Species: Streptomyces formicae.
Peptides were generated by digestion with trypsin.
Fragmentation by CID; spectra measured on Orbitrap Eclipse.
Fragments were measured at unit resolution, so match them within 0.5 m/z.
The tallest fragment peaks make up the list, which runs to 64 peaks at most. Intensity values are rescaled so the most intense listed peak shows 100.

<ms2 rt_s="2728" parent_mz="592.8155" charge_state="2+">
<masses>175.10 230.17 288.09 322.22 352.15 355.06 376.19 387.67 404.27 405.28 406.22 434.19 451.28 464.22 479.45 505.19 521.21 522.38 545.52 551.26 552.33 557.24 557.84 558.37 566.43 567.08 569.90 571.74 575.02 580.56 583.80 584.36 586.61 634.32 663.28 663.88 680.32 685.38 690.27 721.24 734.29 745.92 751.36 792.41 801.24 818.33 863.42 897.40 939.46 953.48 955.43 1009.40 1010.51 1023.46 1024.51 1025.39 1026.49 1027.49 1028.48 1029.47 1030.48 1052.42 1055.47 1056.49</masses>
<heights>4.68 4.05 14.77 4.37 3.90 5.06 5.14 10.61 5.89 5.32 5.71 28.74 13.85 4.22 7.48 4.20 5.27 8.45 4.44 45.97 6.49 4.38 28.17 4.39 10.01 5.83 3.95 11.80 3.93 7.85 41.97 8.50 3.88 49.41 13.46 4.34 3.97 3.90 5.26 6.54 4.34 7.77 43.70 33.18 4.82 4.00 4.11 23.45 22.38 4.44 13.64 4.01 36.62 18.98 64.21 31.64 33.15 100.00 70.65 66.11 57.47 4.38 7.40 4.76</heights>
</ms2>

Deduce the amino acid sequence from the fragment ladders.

Precursor m/z 592.8155, charge 2+, neutral mass 1183.616 Da.

y series | from C-terminus | start H2O + H+ (19.018):
y1 175.10: +156.08 = R
y 464.22: +289.12 = a gap that could be C(+57.02) + E
y 551.26: +87.04 = S
y 680.32: +129.06 = E
y 751.36: +71.04 = A
Beyond the last y ion, up to the whole peptide (MH+): 433.26 = E with the terminal +304.21

b ladder, read from the N-terminal end, beginning with a proton (1.007):
b1 434.19: +433.18 = E with the terminal +304.21
b2 505.19: +71.00 = A
b3 634.32: +129.13 = E
b4 721.24: +86.92 = S
b5 792.41: +71.17 = A
b6 939.46: +147.05 = F
b7 1010.51: +71.05 = A
Gap from the last b ion to MH+ - H2O: 156.10 = R

The matching sequence is (+304.21)-EAESAFAR, which has a calculated mass of 1183.616 Da.

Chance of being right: 0.99
Ions assigned: y_1 +R = 175.10; y_4 +AFA = 464.22; y_5 +S = 551.26; y_6 +E = 680.32; y_7 +A = 751.36; b_1 +(+304.21)-E = 434.19; b_2 +A = 505.19; b_3 +E = 634.32; b_4 +S = 721.24; b_5 +A = 792.41; b_6 +F = 939.46; b_7 +A = 1010.51; y_6-17 = 663.28; y_7-17 = 734.29; a_1 = 406.22; precursor-18(2+) = 583.80; y_5+i = 552.33